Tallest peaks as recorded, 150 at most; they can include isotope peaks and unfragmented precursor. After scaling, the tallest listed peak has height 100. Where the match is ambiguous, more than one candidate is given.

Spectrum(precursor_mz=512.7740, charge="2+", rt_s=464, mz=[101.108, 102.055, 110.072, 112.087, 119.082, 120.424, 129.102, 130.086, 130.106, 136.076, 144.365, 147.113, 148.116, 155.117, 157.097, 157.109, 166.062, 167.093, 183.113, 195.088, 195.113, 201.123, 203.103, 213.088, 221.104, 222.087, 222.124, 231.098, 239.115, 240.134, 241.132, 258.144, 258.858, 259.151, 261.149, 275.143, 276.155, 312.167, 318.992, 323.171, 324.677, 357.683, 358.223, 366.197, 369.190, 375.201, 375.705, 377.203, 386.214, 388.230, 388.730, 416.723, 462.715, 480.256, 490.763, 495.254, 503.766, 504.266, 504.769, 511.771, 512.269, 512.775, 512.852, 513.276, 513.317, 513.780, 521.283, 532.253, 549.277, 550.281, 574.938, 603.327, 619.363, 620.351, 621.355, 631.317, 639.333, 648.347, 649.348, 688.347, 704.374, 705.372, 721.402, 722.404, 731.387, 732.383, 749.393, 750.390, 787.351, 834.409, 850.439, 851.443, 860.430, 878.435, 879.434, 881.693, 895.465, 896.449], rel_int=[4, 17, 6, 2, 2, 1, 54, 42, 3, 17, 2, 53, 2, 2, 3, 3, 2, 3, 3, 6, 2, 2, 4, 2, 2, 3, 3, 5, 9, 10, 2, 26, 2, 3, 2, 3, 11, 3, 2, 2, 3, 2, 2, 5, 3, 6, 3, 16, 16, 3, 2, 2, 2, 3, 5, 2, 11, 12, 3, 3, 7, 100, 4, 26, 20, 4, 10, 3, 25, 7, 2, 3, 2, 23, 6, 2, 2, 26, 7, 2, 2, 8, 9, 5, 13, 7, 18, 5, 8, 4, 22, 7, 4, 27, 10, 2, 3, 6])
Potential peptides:
1. RTQYVTEK (98%)
PTMs: none
Molecular formula: C44H73N13O15
Monoisotopic mass: 1023.5349 Da
Mass error: -1.4 ppm
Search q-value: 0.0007
Precursor neutral mass: 1023.533 Da
Fragment ions: [(147.11, "y1+"), (276.16, "y2+"), (377.20, "y3+"), (639.33, "y5+"), (386.21, "b3+"), (549.28, "b4+"), (275.14, "b4++"), (648.35, "b5+"), (324.68, "b5++"), (749.39, "b6+"), (375.20, "b6++"), (878.44, "b7+"), (129.10, "y1-H2O+"), (130.09, "y1-NH3+"), (258.14, "y2-H2O+"), (241.13, "b2-NH3+"), (369.19, "b3-NH3+"), (532.25, "b4-NH3+"), (631.32, "b5-NH3+"), (731.39, "b6-H2O+"), (366.20, "b6-H2O++"), (860.43, "b7-H2O+"), (358.22, "a3+"), (521.28, "a4+"), (620.35, "a5+"), (721.40, "a6+"), (850.44, "a7+"), (503.77, "parent-H2O++"), (504.27, "parent-NH3++"), (512.78, "parent++"), (183.11, "int VT-H2O"), (201.12, "int VT"), (203.10, "int TE-CO"), (213.09, "int TE-H2O"), (231.10, "int TE"), (101.11, "K immonium"), (102.06, "E immonium"), (112.09, "R-NH3 immonium"), (136.08, "Y immonium"), (130.11, "y1-H2O+ iso1"), (148.12, "y1+ iso1"), (375.71, "b6++ iso1"), (504.77, "parent-NH3++ iso1"), (513.28, "parent++ iso1"), (513.78, "parent++ iso2"), (550.28, "b4+ iso1"), (621.36, "a5+ iso1"), (649.35, "b5+ iso1"), (722.40, "a6+ iso1"), (750.39, "b6+ iso1"), (851.44, "a7+ iso1"), (879.43, "b7+ iso1")]

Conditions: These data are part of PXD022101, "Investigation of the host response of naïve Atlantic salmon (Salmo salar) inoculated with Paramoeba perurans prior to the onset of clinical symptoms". Species sampled: Salmo salar. Naive Atlantic salmon were challenged with the amoeba Paramoeba perurans, the cause of amoebic gill disease, and gill and serum were sampled from unchallenged controls and at 2, 3, 4, 7, 9, 11 and 14 days post-inoculation (four fish per timepoint). Label-free proteomics compared each timepoint with naive controls to characterise the early host immune response. This deposit holds serum runs only. Sample conditions: material: blood serum. Proteins were subjected to digestion with trypsin. MS/MS on Q Exactive, fragmentation by HCD.